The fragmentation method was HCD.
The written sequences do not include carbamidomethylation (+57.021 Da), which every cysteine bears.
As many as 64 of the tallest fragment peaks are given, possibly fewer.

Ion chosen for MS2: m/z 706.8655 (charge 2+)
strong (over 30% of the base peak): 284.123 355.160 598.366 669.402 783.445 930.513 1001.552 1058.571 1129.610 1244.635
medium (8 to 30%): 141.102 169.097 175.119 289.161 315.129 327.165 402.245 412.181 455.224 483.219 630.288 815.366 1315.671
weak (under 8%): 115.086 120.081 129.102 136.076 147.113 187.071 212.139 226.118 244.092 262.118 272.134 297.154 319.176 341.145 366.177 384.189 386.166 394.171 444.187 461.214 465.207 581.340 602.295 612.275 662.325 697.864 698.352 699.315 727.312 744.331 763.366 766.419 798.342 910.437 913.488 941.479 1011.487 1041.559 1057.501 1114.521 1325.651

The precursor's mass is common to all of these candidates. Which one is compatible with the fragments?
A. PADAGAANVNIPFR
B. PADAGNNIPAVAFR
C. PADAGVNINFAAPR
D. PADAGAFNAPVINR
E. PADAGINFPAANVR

Selected: D, PADAGAFNAPVINR.

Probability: 99%
Identified fragments:
immonium F: 120.081
a2: 141.102
b2: 169.097
y1: 175.119
int(AD): 187.071
int(DAG): 244.092
int(FN): 262.118
y2-NH3: 272.134
b3: 284.123
y2: 289.161
int(ADAG): 315.129
a4: 327.165
b4: 355.160
a5: 384.189
b5-H2O: 394.171
y3: 402.245
b5: 412.181
a6: 455.224
b6-H2O: 465.207
b6: 483.219
y5-NH3: 581.340
y5: 598.366
a7: 602.295
b7-H2O: 612.275
b7: 630.288
y6: 669.402
parent-H2O++: 697.864
parent-NH3++: 698.352
b8: 744.331
y7-NH3: 766.419
y7: 783.445
b9-NH3: 798.342
b9: 815.366
y8-NH3: 913.488
y8: 930.513
y9: 1001.552
b11: 1011.487
y10: 1058.571
y11: 1129.610
y12: 1244.635
y13: 1315.671